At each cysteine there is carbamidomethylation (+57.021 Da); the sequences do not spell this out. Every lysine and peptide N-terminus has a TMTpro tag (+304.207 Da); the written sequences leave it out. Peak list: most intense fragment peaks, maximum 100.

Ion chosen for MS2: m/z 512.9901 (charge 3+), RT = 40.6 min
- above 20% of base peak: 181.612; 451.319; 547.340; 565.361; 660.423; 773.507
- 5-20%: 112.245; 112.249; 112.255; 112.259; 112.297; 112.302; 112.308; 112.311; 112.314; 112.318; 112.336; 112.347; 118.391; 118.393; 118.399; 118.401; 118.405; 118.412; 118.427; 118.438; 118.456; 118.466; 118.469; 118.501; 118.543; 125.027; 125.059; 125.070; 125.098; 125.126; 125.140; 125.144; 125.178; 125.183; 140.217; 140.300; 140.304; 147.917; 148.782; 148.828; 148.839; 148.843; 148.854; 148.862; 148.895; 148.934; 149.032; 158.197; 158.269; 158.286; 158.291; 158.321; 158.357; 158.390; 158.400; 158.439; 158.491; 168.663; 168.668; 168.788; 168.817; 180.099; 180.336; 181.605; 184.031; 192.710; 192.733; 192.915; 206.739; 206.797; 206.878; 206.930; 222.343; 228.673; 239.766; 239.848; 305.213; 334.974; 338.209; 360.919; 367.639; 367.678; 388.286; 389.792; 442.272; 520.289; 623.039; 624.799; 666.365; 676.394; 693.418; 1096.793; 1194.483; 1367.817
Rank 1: LELLAQNK (prob. 0.99)
PTMs: only the fixed ones
Precursor error: -3.1 ppm
Matched intensity: 24%
Bond coverage: 6 of 7
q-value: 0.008
Neutral mass: 1535.948 Da
Order not fixed by the main ion series: L1-E2
Annotation:
| m/z | ion |
|---|---|
| 305.213 | intact tag |
| 451.319 | y1 |
| 547.340 | b2 |
| 565.361 | y2 |
| 660.423 | b3 |
| 676.394 | y3-NH3 |
| 693.418 | y3 |
| 773.507 | b4 |

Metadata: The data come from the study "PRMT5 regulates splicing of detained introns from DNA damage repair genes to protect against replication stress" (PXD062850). The biological source of the sample is Homo sapiens. The sample: material: Merkel cell carcinoma cells. Digestion enzyme: trypsin. Fragmentation was carried out by HCD, with Orbitrap Eclipse as the instrument.